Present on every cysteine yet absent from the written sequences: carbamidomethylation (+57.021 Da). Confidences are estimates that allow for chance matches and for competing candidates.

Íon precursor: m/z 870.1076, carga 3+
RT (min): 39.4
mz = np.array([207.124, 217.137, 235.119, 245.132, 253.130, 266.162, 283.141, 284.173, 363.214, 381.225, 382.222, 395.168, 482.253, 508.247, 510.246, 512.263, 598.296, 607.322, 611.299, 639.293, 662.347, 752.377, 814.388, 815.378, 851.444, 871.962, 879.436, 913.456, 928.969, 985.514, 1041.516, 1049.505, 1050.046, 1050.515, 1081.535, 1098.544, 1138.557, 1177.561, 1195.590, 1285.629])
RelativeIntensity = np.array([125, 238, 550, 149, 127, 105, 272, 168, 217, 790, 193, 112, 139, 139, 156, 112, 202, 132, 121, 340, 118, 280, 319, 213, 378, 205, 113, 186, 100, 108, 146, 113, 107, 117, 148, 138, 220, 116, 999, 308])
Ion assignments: 284.17 y2 | 381.23 y3 | 512.26 y4 | 814.39 y8 | 913.46 y9 | 1041.52 y10 | 1098.54 y11 | 1195.59 y12 | 598.30 y12^2 | 662.35 y13^2 | 879.44 y17^2 | 928.97 y18^2 | 985.51 y19^2 | 245.13 b2 | 510.25 b5 | 639.29 b6 | 752.38 b7 | 851.44 b8 | 1081.54 b10 | 1138.56 b11 | 1285.63 b12 | 266.16 y2-H2O | 363.21 y3-H2O | 217.14 a2 | 482.25 a5 | 611.30 a6 | 207.12 int PH-CO | 235.12 int PH | 283.14 int PGQ | 395.17 int AGHE
Shortlist: {"LMAGHELVTEGFKPGQVGSSAMPHK": "99%"}
Modified residues: none
Monoisotopic mass: 2607.2938 Da
Matched intensity: 83%
Cleavages seen: 16 of 24
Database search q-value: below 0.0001
Protein's organism: Streptomyces peucetius
Precursor neutral mass: 2607.301 Da
Residues the ladder does not order: L1-M2, A3-H5, T9-E10, G18-A21, H24-K25

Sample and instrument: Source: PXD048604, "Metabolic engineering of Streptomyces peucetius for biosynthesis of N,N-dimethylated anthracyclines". Taxon: Streptomyces peucetius subsp. caesius. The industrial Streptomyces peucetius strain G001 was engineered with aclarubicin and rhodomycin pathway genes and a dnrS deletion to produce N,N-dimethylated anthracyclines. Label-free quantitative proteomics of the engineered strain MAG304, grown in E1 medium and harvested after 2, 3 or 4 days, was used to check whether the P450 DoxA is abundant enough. The digest was prepared with trypsin. Spectra were recorded on Q Exactive HF using HCD fragmentation.